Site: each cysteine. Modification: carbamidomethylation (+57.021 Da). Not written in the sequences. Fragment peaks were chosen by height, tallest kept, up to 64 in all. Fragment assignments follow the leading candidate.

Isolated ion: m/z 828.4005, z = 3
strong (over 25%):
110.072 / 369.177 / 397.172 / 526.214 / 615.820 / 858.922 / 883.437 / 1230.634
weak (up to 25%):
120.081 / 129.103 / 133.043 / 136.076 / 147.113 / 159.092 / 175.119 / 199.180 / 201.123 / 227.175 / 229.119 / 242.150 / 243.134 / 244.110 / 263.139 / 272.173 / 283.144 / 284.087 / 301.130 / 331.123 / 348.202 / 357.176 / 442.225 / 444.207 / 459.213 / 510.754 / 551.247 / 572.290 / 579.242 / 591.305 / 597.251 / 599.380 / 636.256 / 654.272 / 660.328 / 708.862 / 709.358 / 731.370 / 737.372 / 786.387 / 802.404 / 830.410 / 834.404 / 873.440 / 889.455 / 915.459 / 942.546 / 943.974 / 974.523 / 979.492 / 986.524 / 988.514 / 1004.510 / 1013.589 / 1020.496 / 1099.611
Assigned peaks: H immonium 110.07; W immonium 159.09; y1 175.12; DL-CO internal 201.12; DL internal 229.12; AGL internal 242.15; LE internal 243.13; y2 272.17; b3 284.09; GWG internal 301.13; PLH internal 348.20; a4 369.18; b4 397.17; y9^2 442.23; y10^2 510.75; b5 526.21; b6-H2O 579.24; b6 597.25; y12^2 615.82; b7-H2O 636.26; b7 654.27; y13^2 708.86; y13^2+i 709.36; y14^2 737.37; y8 786.39; y15^2 830.41; y16^2 858.92; y9 883.44; y17^2 915.46; y18^2 943.97; y19^2 979.49; y10 1020.50; y12 1230.63
Match: [-17.0265]-QGDLEAGLGWGWPLHPGSNQGAPR, probability 99%
Modified residues: cyclisation to pyroglutamate on the N-terminus
Cleavages seen: 15 of 23
Species: Homo sapiens
Neutral mass: 2482.180 Da
Order not shown by the fragments: Q1-D3, P13-L14, G17-A22

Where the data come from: Sample species: Homo sapiens. The sample: material: ejaculated spermatozoa. Digested with trypsin. The spectra were recorded with HCD fragmentation.